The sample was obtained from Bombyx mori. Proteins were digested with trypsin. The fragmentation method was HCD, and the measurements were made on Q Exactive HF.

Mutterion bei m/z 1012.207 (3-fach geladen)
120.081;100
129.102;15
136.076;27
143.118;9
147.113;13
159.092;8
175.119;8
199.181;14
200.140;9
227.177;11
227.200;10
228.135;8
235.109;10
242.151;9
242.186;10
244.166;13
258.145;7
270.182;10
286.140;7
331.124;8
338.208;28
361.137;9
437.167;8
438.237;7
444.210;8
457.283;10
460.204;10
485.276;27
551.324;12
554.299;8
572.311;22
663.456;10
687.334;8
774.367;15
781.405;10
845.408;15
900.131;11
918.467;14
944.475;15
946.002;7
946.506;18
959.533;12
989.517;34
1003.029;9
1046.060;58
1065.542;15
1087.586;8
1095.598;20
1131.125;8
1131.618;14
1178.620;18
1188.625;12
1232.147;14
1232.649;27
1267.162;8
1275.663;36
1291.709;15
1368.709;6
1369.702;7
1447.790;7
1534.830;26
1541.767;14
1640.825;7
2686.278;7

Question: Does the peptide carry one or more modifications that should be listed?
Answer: Yes. Mods: cyclisation to pyroglutamate on the N-terminus.

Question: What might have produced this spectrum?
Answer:
* (-17.03)-QLLFSSDAVLSENISGVILFHETLYQK, very high

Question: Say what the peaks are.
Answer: 120.081 (F immonium), 129.102 (y1-H2O+), 136.076 (Y immonium), 147.113 (y1+), 199.181 (int LL-CO), 200.140 (int NI-CO), 227.177 (int LL), 228.135 (int NI), 235.109 (int FS), 258.145 (y2-NH3+), 270.182 (int GVI), 286.140 (int DAV), 331.124 (int SEN), 338.208 (b3+), 361.137 (int SSDA), 437.167 (int FSSD), 438.237 (y3+), 444.210 (int LSEN), 457.283 (a4+), 485.276 (b4+), 551.324 (y4+), 554.299 (b5-H2O+), 572.311 (b5+), 774.367 (b7+), 781.405 (y6+), 845.408 (b8+), 918.467 (y7+), 944.475 (b9+), 946.002 (y16++), 989.517 (y17++), 1046.060 (y18++), 1065.542 (y8+), 1095.598 (y19++), 1131.125 (y20++), 1131.618 (y20++ iso1), 1178.620 (y9+), 1188.625 (y21++), 1232.147 (y22++), 1232.649 (y22++ iso1), 1267.162 (y23-NH3++), 1275.663 (y23++), 1291.709 (y10+), 1447.790 (y12+), 1534.830 (y13+)

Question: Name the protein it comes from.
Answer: Fructose-bisphosphate aldolase (778467, A0A8R2DMD5), residues 89 to 115; number of other genes with the same peptide: 1.

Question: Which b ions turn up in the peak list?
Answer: b3, b4, b5, b7, b8 and b9.

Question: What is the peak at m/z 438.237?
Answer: For m/z 438.237, the assignment is y3+: the last 3 residues (YQK), charge 1+.

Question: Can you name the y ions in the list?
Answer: y1, y3, y4, y6, y7, y8, y9, y10, y12, y13, y16, y17, y18, y19, y20, y21, y22 and y23.